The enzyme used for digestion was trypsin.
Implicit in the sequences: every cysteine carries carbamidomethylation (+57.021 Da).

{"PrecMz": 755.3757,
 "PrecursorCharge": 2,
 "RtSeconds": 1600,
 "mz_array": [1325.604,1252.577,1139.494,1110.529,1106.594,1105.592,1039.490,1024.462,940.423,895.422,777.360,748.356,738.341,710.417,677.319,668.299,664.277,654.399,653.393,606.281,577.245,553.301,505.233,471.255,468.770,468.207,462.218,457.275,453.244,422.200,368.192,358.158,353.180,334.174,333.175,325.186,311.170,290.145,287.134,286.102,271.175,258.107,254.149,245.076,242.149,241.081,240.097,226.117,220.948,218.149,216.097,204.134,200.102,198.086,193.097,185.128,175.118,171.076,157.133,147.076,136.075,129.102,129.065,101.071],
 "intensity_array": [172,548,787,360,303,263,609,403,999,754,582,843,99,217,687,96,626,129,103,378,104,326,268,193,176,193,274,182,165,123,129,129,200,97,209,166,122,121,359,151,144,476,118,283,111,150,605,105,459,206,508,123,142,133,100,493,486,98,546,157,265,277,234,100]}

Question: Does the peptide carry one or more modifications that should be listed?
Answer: None.

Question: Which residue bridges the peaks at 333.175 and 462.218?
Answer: A residue mass of 129.043, that of glutamate (E), matches the observed gap of 129.043.

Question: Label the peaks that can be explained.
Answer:
  218.149 y2 +AK
  333.175 y3 +D
  462.218 y4 +E
  577.245 y5 +D
  664.277 y6 +S
  777.360 y7 +I
  940.423 y8 +Y
  1039.490 y9 +V
  1110.529 y10 +A
  185.128 b2 +AL
  471.255 b5 +SQA
  129.102 y1-H2O
  254.149 b3-H2O
  453.244 b5-H2O
  553.301 b6-NH3
  157.133 a2
  287.134 internal SQA
  334.174 internal AVY
  101.071 imm(Q)
  136.075 imm(Y)

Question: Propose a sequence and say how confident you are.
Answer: ALSQAVYISDEDAK
Est. probability: 99%

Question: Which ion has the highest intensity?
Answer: m/z 940.423 is assigned as y8, that is, the last 8 residues (YISDEDAK), charge 1+.

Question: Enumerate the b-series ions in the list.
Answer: b2 and b5.

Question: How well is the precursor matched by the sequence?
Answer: The m/z calculates to 755.3752, so the error is +0.7 ppm.